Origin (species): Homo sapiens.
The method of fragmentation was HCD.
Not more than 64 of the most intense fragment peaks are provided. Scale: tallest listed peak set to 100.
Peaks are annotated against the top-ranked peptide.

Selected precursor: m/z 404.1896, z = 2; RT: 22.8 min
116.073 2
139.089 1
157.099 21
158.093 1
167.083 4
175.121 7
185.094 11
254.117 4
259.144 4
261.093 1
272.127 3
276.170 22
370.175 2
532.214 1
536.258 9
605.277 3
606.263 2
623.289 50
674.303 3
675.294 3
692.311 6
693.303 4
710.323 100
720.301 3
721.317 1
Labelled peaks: 175.121: y1, 276.170: y2, 536.258: y4, 623.289: y5, 710.323: y6, 185.094: b2, 272.127: b3, 532.214: b5, 158.093: y1-NH3, 259.144: y2-NH3, 605.277: y5-H2O, 606.263: y5-NH3, 692.311: y6-H2O, 693.303: y6-NH3, 167.083: b2-H2O, 254.117: b3-H2O, 157.099: a2, 261.093: int. ME
Assignment: PSSMETR
Match confidence: secure, 99%
Mods: none | Protein's organism: Homo sapiens | Observed mass: 806.365 Da | Residues whose order the peaks leave open: M4-E5